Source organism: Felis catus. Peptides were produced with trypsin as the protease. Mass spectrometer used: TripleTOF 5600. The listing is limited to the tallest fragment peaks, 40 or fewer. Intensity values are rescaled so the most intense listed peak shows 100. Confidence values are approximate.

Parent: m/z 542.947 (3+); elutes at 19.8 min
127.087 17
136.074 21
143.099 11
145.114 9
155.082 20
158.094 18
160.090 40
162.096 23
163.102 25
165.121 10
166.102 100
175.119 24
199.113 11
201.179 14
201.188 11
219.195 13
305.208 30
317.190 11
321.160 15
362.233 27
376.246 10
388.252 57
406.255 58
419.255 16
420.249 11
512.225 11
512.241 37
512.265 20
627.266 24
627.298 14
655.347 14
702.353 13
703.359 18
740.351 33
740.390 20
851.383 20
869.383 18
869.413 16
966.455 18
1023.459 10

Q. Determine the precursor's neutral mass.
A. A neutral mass of 1625.819 Da follows from (m/z − 1.00728) × 3.

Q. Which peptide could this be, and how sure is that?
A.
1) [+304.2054]-TPTGPELDSSYR (99%)

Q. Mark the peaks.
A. b1 at 406.26 | y4 at 512.24 | y6 at 740.35 | tag ion at 305.21 | y1 at 175.12 | y5 at 627.27 | imm(Y) at 136.07 | y7-18 at 851.38 | y8 at 966.46 | y1-17 at 158.09 | y7 at 869.41 | y2-17 at 321.16 | y9 at 1023.46

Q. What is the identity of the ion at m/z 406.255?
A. The ion b1 accounts for m/z 406.255: the first residue (T), charge 1+.

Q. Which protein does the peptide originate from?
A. KASH domain-containing protein (SYNE1, A0ABI7Y5U7), residues 538 to 549.